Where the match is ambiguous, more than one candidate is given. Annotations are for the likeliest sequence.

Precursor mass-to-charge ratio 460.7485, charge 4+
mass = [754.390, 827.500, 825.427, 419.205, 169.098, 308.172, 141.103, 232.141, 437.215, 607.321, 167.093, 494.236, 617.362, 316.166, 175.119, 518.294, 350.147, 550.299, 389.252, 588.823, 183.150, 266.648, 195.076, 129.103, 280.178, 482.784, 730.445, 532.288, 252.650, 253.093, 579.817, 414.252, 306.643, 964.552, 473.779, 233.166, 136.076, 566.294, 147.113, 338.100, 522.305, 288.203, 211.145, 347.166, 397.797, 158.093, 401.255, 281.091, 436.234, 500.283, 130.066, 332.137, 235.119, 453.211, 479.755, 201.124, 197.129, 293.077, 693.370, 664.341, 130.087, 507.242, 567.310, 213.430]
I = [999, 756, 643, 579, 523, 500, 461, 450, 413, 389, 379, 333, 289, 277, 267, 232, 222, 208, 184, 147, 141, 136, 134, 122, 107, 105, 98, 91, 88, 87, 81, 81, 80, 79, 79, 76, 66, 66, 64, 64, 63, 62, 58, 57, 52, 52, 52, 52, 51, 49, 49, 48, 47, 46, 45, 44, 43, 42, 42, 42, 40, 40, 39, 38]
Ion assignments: 175.119: y1 | 288.203: y2 | 389.252: y3 | 518.294: y4 | 617.362: y5 | 730.445: y6 | 827.500: y7 | 414.252: y7++ | 964.552: y8 | 482.784: y8++ | 588.823: y10++ | 308.172: b2 | 437.215: b3 | 550.299: b4 | 664.341: b5 | 507.242: b8++ | 158.093: y1-NH3 | 500.283: y4-H2O | 473.779: y8-H2O++ | 579.817: y10-H2O++ | 419.205: b3-H2O | 532.288: b4-H2O | 266.648: b4-H2O++ | 167.093: a1 | 280.178: a2 | 522.305: a4 | 183.150: internal-PI-CO | 211.145: internal-PI | 235.119: internal-HP | 253.093: internal-DH | 350.147: internal-PDH
Candidates, best first: {"[Carbamidomethyl]-HLEINPDHPIVETLR": "low", "H[Carbamidomethyl]LEINPDHPIVETLR": "very low"}

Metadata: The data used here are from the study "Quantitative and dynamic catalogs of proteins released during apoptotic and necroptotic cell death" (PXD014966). Taxonomy: Homo sapiens. Experimental condition: time: 7 h; method: label-free. The enzyme used for digestion was trypsin. Fragmentation | HCD.